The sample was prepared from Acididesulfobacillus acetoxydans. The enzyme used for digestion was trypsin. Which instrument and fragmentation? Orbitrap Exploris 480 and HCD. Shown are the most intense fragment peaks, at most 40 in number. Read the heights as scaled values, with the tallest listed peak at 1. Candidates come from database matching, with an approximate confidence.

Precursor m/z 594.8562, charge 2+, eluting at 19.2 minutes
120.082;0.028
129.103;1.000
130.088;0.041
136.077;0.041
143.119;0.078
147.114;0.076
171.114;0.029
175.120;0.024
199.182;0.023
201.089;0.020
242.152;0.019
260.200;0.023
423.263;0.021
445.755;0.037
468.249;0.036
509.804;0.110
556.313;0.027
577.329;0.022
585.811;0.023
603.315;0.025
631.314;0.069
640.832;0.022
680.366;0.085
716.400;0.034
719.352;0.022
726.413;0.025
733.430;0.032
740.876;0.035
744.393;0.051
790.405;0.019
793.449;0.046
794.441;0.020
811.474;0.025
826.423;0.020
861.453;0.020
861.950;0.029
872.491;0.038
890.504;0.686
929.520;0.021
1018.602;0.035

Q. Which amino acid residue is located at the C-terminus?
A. Lysine (K)

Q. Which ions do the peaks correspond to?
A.
129.103: y1-H2O
890.504: y8
509.804: y9^2
680.366: y6
143.119: a2
147.114: y1
631.314: PLGAEY internal
793.449: y7
136.077: imm. Y
130.088: y1-NH3
872.491: y8-H2O
445.755: y8^2
468.249: PLGAE internal
1018.602: y9
171.114: b2
260.200: y2
423.263: y3
929.520: b9
201.089: AE internal
242.152: LGA internal

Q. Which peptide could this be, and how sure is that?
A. GLKPLGAEYLK 0.99

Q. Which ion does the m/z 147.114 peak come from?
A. The peak at m/z 147.114 belongs to y1, i.e. the last residue (K), charge 1+.

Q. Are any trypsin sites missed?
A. No missed cleavages.